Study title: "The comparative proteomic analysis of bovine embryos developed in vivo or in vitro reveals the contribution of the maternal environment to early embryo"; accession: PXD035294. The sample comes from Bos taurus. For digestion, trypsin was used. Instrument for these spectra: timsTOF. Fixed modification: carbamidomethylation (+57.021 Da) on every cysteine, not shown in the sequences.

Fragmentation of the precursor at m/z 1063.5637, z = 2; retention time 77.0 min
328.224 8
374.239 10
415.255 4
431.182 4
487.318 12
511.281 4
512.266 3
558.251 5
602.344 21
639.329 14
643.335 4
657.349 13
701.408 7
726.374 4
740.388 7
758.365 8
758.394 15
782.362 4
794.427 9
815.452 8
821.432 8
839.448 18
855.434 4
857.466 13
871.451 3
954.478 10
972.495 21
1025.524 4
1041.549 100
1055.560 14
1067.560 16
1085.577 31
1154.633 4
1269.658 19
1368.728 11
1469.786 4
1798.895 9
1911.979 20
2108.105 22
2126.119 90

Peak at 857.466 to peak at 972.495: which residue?
With a residue mass of 115.027, aspartate (D) matches the gap of 115.029.

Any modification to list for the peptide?
No modification to report.

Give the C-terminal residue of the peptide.
Lysine, K.

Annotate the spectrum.
374.239: y3 +NLK, 487.318: y4 +I, 602.344: y5 +D, 701.408: y6 +V, 815.452: y7 +N, 1041.549: y9 +PE, 1154.633: y10 +I, 1269.658: y11 +D, 1368.728: y12 +V, 1469.786: y13 +T, 1798.895: y16 +SNQ, 1911.979: y17 +L, 328.224: b3 +TIL, 415.255: b4 +S, 657.349: b6 +NQ, 758.394: b7 +T, 857.466: b8 +V, 972.495: b9 +D, 1085.577: b10 +I, 726.374: y13-H2O²⁺, 511.281: b5-H2O, 512.266: b5-NH3, 639.329: b6-H2O, 740.388: b7-H2O, 839.448: b8-H2O, 954.478: b9-H2O, 1067.560: b10-H2O, 2126.119: p, 431.182: int. SNQT

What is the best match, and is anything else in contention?
TILSNQTVDIPENVDINLK
Confidence in the match: 99%

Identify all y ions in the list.
y3, y4, y5, y6, y7, y9, y10, y11, y12, y13, y16 and y17.